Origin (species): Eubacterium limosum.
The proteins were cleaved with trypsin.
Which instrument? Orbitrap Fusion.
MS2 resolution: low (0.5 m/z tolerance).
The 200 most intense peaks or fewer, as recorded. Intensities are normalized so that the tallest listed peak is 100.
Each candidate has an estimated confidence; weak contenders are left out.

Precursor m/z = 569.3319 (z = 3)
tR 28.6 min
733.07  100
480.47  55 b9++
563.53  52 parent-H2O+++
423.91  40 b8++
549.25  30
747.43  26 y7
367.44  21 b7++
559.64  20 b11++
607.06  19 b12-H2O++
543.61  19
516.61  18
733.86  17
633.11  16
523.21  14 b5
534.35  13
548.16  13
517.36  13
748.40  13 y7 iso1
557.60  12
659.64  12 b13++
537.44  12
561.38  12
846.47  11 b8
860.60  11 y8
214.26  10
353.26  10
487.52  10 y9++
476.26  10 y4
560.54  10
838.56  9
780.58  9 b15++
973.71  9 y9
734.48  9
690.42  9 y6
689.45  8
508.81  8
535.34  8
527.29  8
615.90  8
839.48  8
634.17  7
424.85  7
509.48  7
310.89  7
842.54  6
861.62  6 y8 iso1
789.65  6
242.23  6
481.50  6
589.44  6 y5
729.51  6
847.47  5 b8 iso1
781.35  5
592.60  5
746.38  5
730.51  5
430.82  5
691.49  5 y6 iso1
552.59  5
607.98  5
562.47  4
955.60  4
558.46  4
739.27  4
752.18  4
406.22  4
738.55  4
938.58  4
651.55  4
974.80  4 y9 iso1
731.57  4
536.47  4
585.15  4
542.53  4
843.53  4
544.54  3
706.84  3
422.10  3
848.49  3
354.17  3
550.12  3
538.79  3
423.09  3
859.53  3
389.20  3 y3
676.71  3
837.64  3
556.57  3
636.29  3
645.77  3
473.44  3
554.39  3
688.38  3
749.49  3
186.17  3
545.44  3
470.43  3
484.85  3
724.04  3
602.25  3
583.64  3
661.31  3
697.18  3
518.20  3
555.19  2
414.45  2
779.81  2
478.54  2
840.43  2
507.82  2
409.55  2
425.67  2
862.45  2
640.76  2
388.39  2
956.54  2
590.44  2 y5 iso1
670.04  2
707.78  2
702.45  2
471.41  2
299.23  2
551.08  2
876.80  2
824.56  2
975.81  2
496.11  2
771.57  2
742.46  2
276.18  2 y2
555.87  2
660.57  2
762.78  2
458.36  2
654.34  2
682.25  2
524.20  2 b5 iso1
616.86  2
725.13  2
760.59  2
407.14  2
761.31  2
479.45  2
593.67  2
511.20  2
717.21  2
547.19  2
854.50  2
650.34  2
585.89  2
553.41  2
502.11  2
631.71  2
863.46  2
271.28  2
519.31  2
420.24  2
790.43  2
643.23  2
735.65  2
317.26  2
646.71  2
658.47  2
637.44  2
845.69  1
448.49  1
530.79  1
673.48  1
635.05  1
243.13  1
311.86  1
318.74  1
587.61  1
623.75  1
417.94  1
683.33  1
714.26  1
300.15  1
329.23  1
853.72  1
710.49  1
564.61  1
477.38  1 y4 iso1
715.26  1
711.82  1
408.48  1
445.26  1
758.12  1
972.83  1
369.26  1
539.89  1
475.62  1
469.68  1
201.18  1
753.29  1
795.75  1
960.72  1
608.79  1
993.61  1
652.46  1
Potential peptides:
- HVTGQPILIGTISIEK 99%
PTMs: none
Molecular formula: C77H132N20O23
Bond coverage: 10 of 15
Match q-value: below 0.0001
Order not shown by the fragments: H1-Q5, P6-I7